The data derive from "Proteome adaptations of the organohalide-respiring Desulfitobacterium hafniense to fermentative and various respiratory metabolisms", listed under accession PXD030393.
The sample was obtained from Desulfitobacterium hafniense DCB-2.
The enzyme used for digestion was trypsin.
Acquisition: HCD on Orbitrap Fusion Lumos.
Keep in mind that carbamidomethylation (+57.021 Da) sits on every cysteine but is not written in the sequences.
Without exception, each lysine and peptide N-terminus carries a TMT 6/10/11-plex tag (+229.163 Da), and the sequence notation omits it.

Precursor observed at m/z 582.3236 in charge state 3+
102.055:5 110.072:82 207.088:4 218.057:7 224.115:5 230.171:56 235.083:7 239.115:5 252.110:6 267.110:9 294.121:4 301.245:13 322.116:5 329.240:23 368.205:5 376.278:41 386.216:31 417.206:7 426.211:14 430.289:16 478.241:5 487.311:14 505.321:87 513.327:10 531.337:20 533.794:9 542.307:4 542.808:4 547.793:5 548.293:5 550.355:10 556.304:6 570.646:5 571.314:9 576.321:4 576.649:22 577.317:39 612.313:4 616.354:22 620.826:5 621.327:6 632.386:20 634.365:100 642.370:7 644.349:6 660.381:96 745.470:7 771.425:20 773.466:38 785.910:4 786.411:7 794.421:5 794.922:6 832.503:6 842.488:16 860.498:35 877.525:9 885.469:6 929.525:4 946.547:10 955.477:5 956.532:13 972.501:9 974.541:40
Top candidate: VTTELSNHEEK (near certain, 99%)
Modifications: only the fixed ones; Monoisotopic mass: 1743.9409 Da; Share of listed intensity explained: 84%; Backbone bonds with an ion: 10 of 10; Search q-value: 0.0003; From protein: Chromosome partition protein Smc (smc, B8FRR8); Species: Desulfitobacterium hafniense
Identified fragments:
634.365 → y3
660.381 → b4
505.321 → y2
110.072 → immonium H
230.171 → whole tag
376.278 → y1
974.541 → b7
773.466 → b5
860.498 → b6
386.216 → y4^2
329.240 → b1
616.354 → y3-18
576.649 → precursor-17^3
531.337 → b3
771.425 → y4
632.386 → a4
430.289 → b2
842.488 → b6-18
487.311 → y2-18
956.532 → b7-18
301.245 → a1
946.547 → a7
513.327 → b3-18
267.110 → internal HE
972.501 → y6
745.470 → a5
642.370 → b4-18
556.304 → b8^2
885.469 → y5
252.110 → internal NH
621.327 → b9^2 13C
832.503 → a6
548.293 → b8-17^2 13C
620.826 → b9^2
547.793 → b8-17^2
955.477 → y6-17
239.115 → internal HE-28
478.241 → y6-17^2
102.055 → immonium E
224.115 → internal NH-28
576.321 → precursor-18^3
612.313 → b9-17^2